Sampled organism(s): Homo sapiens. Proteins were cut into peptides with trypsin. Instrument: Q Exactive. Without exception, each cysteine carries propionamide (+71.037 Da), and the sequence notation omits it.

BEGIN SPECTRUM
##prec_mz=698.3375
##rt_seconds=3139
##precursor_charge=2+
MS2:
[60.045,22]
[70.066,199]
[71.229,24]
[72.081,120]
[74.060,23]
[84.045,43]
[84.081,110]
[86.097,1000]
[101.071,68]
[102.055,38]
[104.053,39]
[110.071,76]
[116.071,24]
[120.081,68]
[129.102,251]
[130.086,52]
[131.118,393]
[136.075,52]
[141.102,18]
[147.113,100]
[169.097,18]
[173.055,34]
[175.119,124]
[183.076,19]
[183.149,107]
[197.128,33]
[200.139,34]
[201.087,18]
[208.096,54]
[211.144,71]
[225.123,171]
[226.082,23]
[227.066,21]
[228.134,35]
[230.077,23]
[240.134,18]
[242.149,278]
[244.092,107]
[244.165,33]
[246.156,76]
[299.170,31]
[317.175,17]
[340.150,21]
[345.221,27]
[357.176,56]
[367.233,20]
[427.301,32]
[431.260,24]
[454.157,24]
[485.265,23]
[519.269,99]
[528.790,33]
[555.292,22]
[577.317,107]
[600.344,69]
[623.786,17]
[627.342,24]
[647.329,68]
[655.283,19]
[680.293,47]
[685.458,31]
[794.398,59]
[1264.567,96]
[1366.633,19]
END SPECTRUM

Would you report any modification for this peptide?
No, there is none to report.

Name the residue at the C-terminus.
Arginine (R).

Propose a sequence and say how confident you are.
LQDSGTFQCVAR (confidence 99%)

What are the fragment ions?
60.05 → imm. S
72.08 → imm. V
74.06 → imm. T
84.05 → imm. Q-NH3
86.10 → imm. L/I
101.07 → imm. Q
120.08 → imm. F
175.12 → y1+
225.12 → b2-NH3+
242.15 → b2+
244.09 → internal QD
246.16 → y2+
340.15 → b3-NH3+
345.22 → y3+
357.18 → b3+
519.27 → y4+
647.33 → y5+
794.40 → y6+
1264.57 → y11-H2O+

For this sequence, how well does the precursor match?
Taking 698.3379 as the calculated m/z, the error equals -0.6 ppm.